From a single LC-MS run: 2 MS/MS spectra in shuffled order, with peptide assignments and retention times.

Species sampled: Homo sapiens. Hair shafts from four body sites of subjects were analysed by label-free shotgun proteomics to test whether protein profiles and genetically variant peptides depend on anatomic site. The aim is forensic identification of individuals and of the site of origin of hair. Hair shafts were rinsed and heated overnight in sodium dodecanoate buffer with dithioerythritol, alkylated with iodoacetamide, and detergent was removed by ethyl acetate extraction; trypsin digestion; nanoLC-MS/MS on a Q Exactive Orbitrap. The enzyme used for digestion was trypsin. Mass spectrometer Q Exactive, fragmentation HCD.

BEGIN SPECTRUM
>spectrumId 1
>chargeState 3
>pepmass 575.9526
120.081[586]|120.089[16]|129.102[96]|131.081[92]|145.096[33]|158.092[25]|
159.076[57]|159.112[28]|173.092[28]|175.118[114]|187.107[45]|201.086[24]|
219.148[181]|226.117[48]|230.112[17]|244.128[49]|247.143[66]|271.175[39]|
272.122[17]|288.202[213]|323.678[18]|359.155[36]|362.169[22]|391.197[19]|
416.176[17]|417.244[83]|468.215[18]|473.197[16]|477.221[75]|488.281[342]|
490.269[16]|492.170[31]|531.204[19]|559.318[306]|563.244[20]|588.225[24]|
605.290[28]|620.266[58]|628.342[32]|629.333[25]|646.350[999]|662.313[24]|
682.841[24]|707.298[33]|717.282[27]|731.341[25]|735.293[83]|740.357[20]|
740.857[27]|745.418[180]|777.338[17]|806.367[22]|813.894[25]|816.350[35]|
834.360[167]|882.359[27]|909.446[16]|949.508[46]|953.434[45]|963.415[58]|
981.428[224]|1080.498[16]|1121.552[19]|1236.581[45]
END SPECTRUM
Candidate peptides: {"VFDKDGN(deam)GFVSAAELR": 0.99}
Annotated peaks:
646.350: y6
120.081: immonium F
488.281: y4
559.318: y5
981.428: b9
288.202: y2
219.148: a2
745.418: y7
834.360: b8
175.118: y1
131.081: internal SA-CO
417.244: y3
247.143: b2
963.415: b9-H2O
159.076: internal SA
244.128: internal DK
949.508: y9
1236.581: y12
953.434: a9
187.107: internal VS
271.175: y2-NH3
359.155: internal DKD
816.350: b8-H2O
628.342: y6-H2O
173.092: internal AE-CO
605.290: b5
159.112: internal VS-CO
740.857: y14²⁺ isotope
158.092: y1-NH3
813.894: y15²⁺
201.086: internal AE
662.313: b6
682.841: y13²⁺
806.367: a8
362.169: b3
740.357: y14²⁺
391.197: internal FDK
1121.552: y11
323.678: y6²⁺
777.338: b7
230.112: internal SAA
272.122: internal AAE
416.176: internal DKDG
490.269: b4
1080.498: b10
Eluted at 64.4 min

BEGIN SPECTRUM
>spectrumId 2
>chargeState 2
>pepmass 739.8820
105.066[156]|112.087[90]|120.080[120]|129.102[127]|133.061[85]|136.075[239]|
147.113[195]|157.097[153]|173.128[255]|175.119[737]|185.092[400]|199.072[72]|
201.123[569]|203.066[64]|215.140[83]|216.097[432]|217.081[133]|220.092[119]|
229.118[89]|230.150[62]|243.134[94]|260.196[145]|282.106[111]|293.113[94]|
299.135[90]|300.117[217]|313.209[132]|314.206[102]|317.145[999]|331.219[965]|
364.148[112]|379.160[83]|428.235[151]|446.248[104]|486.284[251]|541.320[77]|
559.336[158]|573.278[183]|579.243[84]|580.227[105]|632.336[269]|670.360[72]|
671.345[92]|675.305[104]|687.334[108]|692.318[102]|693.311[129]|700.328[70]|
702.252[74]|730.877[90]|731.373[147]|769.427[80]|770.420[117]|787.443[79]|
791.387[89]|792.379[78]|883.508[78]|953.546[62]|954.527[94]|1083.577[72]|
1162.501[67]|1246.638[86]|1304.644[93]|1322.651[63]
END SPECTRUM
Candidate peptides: {"SQYEALVEIN(deam)RR": 0.98}
Annotated peaks:
331.219: y2
175.119: y1
201.123: internal VE-CO
216.097: b2
632.336: y10²⁺
486.284: y8²⁺
136.075: immonium Y
559.336: y4
428.235: y3-H2O
731.373: precursor-NH3²⁺
313.209: y2-H2O
770.420: y6-NH3
364.148: internal YEA
446.248: y3
675.305: b6-NH3
692.318: b6
243.134: internal EI
293.113: internal YE
954.527: y8-NH3
1304.644: b11
671.345: y5-NH3
730.877: precursor-H2O²⁺
112.087: immonium R-NH3
229.118: internal VE
791.387: b7
1246.638: y10-NH3
579.243: b5
379.160: b3
215.140: internal EI-CO
769.427: y6-H2O
787.443: y6
883.508: y7-NH3
541.320: y4-H2O
199.072: b2-NH3
670.360: y5-H2O
1083.577: y9-NH3
953.546: y8-H2O
Eluted at 57.7 min